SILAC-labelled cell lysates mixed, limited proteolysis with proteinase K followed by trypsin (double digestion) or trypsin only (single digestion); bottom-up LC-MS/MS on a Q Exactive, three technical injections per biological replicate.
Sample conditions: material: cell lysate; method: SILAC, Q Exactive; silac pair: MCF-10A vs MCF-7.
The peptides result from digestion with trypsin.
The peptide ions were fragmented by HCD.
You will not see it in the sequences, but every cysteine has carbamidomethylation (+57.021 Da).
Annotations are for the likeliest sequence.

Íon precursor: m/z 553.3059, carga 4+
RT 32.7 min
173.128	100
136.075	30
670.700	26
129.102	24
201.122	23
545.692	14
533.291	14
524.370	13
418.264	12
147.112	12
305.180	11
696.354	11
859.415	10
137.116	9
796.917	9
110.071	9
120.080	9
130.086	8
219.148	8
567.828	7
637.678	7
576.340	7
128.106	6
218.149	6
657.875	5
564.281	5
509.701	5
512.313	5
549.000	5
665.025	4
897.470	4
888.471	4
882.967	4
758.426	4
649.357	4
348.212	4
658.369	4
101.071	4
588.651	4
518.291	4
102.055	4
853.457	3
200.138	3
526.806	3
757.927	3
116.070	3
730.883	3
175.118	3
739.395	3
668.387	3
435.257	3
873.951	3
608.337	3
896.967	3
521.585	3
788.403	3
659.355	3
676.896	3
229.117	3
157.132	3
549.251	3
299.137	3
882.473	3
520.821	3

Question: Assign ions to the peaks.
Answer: 147.112 y1 | 218.149 y2 | 305.180 y3 | 418.264 y4 | 533.291 y5 | 696.354 y6 | 859.415 y7 | 882.473 y14²⁺ | 588.651 y14³⁺ | 637.678 y15³⁺ | 670.700 y16³⁺ | 201.122 b2 | 757.927 b12²⁺ | 896.967 b14²⁺ | 665.025 b16³⁺ | 129.102 y1-H2O | 130.086 y1-NH3 | 200.138 y2-H2O | 888.471 b14-NH3²⁺ | 173.128 a2 | 229.117 internal DI | 101.071 imm Q | 110.071 imm H | 120.080 imm F | 136.075 imm Y | 758.426 b12²⁺ iso1 | 882.967 y14²⁺ iso1 | 897.470 b14²⁺ iso1

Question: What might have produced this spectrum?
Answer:
- SIVFHRKKNLQYYDISAK [99%]

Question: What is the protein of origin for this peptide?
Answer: GTP-binding nuclear protein Ran (RAN, P62826), residues 135 to 152.

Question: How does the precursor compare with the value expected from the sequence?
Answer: Theoretical m/z 553.3075; mass error -2.8 ppm.

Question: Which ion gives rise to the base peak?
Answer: The signal at m/z 173.128 corresponds to a2, namely the first 2 residues (SI), charge 1+, minus CO.

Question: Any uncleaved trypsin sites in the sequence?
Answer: The missed-cleavage count is 3, with no cut after R6, K7 and K8.